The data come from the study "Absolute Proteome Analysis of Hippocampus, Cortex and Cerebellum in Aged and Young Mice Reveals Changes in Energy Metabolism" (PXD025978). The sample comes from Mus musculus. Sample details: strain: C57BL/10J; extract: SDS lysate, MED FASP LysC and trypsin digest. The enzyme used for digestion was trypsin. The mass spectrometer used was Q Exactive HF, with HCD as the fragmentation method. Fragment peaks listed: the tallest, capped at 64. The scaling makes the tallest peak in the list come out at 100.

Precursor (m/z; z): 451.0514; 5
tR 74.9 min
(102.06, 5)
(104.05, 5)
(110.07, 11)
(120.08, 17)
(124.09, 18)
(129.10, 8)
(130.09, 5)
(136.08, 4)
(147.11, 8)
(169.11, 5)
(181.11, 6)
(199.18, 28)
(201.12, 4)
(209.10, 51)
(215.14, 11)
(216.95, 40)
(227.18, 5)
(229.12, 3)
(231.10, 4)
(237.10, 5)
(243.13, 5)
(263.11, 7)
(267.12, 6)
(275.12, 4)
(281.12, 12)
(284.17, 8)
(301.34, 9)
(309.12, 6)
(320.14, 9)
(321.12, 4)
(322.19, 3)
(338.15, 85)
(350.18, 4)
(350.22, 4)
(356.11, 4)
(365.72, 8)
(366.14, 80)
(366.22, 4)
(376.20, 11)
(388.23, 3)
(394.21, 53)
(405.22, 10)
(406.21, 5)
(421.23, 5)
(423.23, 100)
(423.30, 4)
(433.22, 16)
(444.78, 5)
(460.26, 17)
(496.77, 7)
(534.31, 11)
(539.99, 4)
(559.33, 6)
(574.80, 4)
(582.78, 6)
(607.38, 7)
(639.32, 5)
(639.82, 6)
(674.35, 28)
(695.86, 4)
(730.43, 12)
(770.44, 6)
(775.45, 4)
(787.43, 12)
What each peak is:
147.11 y1 +K
284.17 y2 +H
421.23 y3 +H
534.31 y4 +L
730.43 y6 +PV
365.72 y6++
539.99 y14+++
243.13 b2 +IE
129.10 y1-H2O
130.09 y1-NH3
639.32 b11-H2O++
695.86 b12-H2O++
215.14 a2
102.06 E immonium
110.07 H immonium
120.08 F immonium
639.82 b11-H2O++ iso1
Best candidate: IEEDFPHIRSALLPVLHHK
Certainty: 0.90
Other candidates: n/a
Modifications: none; Calculated mass: 2250.2273 Da; Precursor error: -3.0 ppm; Explained intensity: 16%; Cleavages seen: 7 of 18; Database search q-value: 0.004; Order taken from the database: I1-E2, E3-F5, P6-L13, P14-V15